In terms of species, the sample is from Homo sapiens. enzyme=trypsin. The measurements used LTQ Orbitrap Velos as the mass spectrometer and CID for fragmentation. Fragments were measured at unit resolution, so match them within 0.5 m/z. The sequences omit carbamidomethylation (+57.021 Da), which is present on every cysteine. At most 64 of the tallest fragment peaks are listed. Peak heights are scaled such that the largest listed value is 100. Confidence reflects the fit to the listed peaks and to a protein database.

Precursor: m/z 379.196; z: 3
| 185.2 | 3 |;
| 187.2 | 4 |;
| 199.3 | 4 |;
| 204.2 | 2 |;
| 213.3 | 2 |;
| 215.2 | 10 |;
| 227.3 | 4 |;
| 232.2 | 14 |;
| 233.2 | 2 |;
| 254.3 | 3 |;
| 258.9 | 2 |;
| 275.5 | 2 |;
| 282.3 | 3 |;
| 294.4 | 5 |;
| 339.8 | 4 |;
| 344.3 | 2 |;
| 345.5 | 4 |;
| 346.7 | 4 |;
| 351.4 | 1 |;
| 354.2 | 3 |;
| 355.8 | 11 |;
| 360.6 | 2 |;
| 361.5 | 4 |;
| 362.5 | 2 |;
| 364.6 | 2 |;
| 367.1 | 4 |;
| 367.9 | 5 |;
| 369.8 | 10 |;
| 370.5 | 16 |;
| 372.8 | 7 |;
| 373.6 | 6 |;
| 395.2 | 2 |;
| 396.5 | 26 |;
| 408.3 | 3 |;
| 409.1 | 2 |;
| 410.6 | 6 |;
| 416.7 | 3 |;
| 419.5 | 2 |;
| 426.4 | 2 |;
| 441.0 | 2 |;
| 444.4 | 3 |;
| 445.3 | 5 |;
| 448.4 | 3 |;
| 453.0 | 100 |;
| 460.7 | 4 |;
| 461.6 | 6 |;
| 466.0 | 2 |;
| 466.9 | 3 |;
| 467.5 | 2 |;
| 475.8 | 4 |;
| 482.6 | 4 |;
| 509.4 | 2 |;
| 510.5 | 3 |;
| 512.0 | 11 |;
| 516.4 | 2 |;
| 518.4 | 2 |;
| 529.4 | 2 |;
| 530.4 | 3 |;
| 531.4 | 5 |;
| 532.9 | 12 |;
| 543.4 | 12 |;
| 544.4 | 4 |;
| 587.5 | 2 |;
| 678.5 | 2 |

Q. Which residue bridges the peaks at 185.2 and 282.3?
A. Measured gap 97.1 versus residue mass 97.1: a match to proline (P).

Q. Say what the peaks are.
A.
185.2 → y1
282.3 → y2
518.4 → y4
678.5 → y5
396.5 → y6(2+)
453.0 → y7(2+)
532.9 → y8(2+)
355.8 → y8(3+)
232.2 → b2

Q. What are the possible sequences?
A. ACILCVHPR[Label:13C(6)15N(4)]
Chance of being right: 99%
Other contenders: -